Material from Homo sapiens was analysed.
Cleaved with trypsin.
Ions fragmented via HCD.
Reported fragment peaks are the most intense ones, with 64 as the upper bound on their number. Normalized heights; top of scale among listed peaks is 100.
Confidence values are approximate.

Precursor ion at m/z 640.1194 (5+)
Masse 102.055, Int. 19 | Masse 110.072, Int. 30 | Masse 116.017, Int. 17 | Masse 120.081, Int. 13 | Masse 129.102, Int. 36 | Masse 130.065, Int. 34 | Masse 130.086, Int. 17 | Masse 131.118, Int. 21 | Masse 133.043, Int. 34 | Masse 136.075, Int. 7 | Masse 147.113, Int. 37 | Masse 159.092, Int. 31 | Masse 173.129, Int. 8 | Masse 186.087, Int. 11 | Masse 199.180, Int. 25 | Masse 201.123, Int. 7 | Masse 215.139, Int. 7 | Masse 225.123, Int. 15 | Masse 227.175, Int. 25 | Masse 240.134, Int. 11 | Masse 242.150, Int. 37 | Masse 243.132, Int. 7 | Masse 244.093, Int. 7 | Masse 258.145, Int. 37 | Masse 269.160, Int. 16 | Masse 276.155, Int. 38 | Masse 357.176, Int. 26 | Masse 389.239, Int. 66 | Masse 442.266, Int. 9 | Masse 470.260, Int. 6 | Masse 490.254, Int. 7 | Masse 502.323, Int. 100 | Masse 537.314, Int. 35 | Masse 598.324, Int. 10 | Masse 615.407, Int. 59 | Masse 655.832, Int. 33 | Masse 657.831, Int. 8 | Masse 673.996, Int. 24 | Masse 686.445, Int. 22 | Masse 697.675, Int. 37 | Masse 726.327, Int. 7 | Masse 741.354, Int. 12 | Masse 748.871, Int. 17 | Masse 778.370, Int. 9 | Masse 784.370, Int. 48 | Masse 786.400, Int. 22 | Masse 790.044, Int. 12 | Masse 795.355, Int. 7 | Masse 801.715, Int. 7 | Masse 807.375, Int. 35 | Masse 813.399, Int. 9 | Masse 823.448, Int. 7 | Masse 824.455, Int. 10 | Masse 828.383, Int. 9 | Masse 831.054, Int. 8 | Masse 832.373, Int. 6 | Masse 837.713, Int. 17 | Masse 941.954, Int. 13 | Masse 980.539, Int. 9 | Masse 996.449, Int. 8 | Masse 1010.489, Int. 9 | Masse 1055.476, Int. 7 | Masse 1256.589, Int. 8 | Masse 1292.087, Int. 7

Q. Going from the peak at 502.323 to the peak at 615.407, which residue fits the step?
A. The spacing of 113.084 matches leucine or isoleucine (L/I), whose residue mass is 113.084.

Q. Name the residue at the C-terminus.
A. K, that is, lysine.

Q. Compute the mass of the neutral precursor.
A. Computed: 3195.561 Da. Method: (m/z − 1.00728) × 5.

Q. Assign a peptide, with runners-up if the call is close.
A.
  LQDIKKPEQDDWESGLHAMEC(cam)ALLLEK: near certain

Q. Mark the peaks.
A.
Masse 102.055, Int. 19 [immonium E] | Masse 110.072, Int. 30 [immonium H] | Masse 116.017, Int. 17 [?] | Masse 120.081, Int. 13 [?] | Masse 129.102, Int. 36 [y1-H2O] | Masse 130.065, Int. 34 [?] | Masse 130.086, Int. 17 [y1-NH3] | Masse 131.118, Int. 21 [?] | Masse 133.043, Int. 34 [immonium C(cam)] | Masse 136.075, Int. 7 [?] | Masse 147.113, Int. 37 [y1] | Masse 159.092, Int. 31 [immonium W] | Masse 173.129, Int. 8 [?] | Masse 186.087, Int. 11 [?] | Masse 199.180, Int. 25 [internal LL-CO] | Masse 201.123, Int. 7 [?] | Masse 215.139, Int. 7 [internal LE-CO] | Masse 225.123, Int. 15 [b2-NH3] | Masse 227.175, Int. 25 [internal LL] | Masse 240.134, Int. 11 [?] | Masse 242.150, Int. 37 [b2] | Masse 243.132, Int. 7 [internal LE] | Masse 244.093, Int. 7 [internal QD] | Masse 258.145, Int. 37 [y2-H2O] | Masse 269.160, Int. 16 [?] | Masse 276.155, Int. 38 [y2] | Masse 357.176, Int. 26 [b3] | Masse 389.239, Int. 66 [y3] | Masse 442.266, Int. 9 [a4] | Masse 470.260, Int. 6 [b4] | Masse 490.254, Int. 7 [?] | Masse 502.323, Int. 100 [y4] | Masse 537.314, Int. 35 [?] | Masse 598.324, Int. 10 [b10(2+)] | Masse 615.407, Int. 59 [y5] | Masse 655.832, Int. 33 [b11(2+)] | Masse 657.831, Int. 8 [y11(2+)] | Masse 673.996, Int. 24 [b17(3+)] | Masse 686.445, Int. 22 [y6] | Masse 697.675, Int. 37 [b18(3+)] | Masse 726.327, Int. 7 [?] | Masse 741.354, Int. 12 [b19(3+)] | Masse 748.871, Int. 17 [b12(2+)] | Masse 778.370, Int. 9 [?] | Masse 784.370, Int. 48 [b20(3+)] | Masse 786.400, Int. 22 [y14(2+)] | Masse 790.044, Int. 12 [?] | Masse 795.355, Int. 7 [?] | Masse 801.715, Int. 7 [?] | Masse 807.375, Int. 35 [?] | Masse 813.399, Int. 9 [b13(2+)] | Masse 823.448, Int. 7 [?] | Masse 824.455, Int. 10 [?] | Masse 828.383, Int. 9 [?] | Masse 831.054, Int. 8 [?] | Masse 832.373, Int. 6 [?] | Masse 837.713, Int. 17 [b21(3+)] | Masse 941.954, Int. 13 [b16(2+)] | Masse 980.539, Int. 9 [?] | Masse 996.449, Int. 8 [?] | Masse 1010.489, Int. 9 [b17(2+)] | Masse 1055.476, Int. 7 [?] | Masse 1256.589, Int. 8 [?] | Masse 1292.087, Int. 7 [?]

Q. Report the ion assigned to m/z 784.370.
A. At m/z 784.370 the ion is b20(3+), which denotes the first 20 residues (LQDIKKPEQDDWESGLHAME), charge 3+.

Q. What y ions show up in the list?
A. y1, y2, y3, y4, y5, y6, y11 and y14.